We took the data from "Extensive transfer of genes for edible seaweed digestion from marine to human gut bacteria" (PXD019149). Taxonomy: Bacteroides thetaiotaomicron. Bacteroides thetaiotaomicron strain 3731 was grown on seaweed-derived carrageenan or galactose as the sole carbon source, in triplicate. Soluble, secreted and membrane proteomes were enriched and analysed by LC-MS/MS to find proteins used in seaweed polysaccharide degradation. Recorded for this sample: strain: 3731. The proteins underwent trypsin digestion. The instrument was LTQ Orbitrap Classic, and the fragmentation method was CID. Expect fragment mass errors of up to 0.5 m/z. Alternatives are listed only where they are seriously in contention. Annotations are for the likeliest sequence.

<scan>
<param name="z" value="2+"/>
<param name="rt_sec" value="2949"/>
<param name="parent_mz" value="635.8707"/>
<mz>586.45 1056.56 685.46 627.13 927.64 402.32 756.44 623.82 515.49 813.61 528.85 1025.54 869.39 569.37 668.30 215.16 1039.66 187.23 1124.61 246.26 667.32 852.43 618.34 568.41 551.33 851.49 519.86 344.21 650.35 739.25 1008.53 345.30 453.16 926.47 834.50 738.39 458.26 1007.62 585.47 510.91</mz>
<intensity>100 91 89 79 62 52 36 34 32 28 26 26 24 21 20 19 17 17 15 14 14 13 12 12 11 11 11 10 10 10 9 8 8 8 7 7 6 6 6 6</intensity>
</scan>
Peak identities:
y2 246.26
y4 402.32
y5 515.49
y6 586.45
y7 685.46
y9 813.61
y10 927.64
y11 1056.56
y11++ 528.85
y12++ 585.47
b2 215.16
b3 344.21
b4 458.26
b9 869.39
b10 926.47
b11 1025.54
b12 1124.61
y11-NH3 1039.66
y11-H2O++ 519.86
b7-H2O 667.32
b7-NH3 668.30
b8-H2O 738.39
b9-H2O 851.49
b9-NH3 852.43
b11-H2O 1007.62
b11-NH3 1008.53
a2 187.23
b6-H2O or y6-H2O 568.41
b6-NH3 or y6-NH3 569.37
y8 or b8 756.44
prec-H2O++ 627.13
Putative peptide: TLENGAVALGVVK, 99%
Chemical formula: C56H99N15O18
Theoretical neutral mass: 1269.7293 Da
Backbone bonds with an ion: 11 of 12
Protein: Na(+)-translocating NADH-quinone reductase subunit C (nqrC, A0A6I0QNP5)
Residues: 173-185
Taxon: Bacteroides thetaiotaomicron
Residues whose order the peaks leave open: G5-A6